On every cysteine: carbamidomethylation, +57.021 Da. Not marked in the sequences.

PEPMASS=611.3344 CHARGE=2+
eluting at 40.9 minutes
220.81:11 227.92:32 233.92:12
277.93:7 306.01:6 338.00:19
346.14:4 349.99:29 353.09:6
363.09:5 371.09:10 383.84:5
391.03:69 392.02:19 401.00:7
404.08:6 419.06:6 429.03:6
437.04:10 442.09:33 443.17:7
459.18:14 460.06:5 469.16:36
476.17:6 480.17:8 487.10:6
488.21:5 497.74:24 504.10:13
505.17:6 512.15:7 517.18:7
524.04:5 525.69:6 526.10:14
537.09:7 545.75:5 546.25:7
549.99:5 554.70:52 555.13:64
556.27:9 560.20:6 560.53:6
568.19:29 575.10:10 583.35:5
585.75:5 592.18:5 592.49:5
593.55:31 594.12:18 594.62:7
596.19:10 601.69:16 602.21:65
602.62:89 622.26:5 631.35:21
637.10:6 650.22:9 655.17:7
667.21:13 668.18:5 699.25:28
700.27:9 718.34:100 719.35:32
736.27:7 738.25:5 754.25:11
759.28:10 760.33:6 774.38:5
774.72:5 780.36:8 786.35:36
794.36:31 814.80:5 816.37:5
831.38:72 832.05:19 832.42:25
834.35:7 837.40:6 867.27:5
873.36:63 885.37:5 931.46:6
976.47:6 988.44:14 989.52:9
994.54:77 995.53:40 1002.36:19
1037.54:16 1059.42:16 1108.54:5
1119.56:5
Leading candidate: INYLYLAHSK
Chance of being right: 0.99
Other possibilities: n/a
Modifications: none
Precursor mass error: -0.9 ppm
Share of listed intensity explained: 50%
Backbone bonds with an ion: 8 of 9
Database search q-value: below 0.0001
Order not shown by the fragments: S9-K10
Assignments: {"b2": 227.92, "y2": 233.92, "y3-H2O": 353.09, "a3": 363.09, "y3": 371.09, "b3": 391.03, "b3 iso1": 392.02, "y4": 442.09, "y4 iso1": 443.17, "a4": 476.17, "b4-NH3": 487.10, "y8^2": 497.74, "b4": 504.10, "y5-H2O": 537.09, "y9^2": 554.70, "y5": 555.13, "y5 iso1": 556.27, "p-H2O^2": 602.62, "b5-NH3": 650.22, "b5": 667.21, "b5 iso1": 668.18, "y6": 718.34, "y6 iso1": 719.35, "b6": 780.36, "y7": 831.38, "b7-NH3": 834.35, "y8-H2O": 976.47, "b8": 988.44, "b8 iso1": 989.52, "y8": 994.54, "y8 iso1": 995.53, "y9": 1108.54}

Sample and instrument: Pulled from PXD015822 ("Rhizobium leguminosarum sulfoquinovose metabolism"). Derived from Rhizobium cf. leguminosarum. Sample details: material: whole cell lysate; treatment: sulfoquinovose. Protease used: trypsin. The mass spectrometer used was LTQ Orbitrap Elite, with CID as the fragmentation method. Fragment tolerance: 0.5 m/z.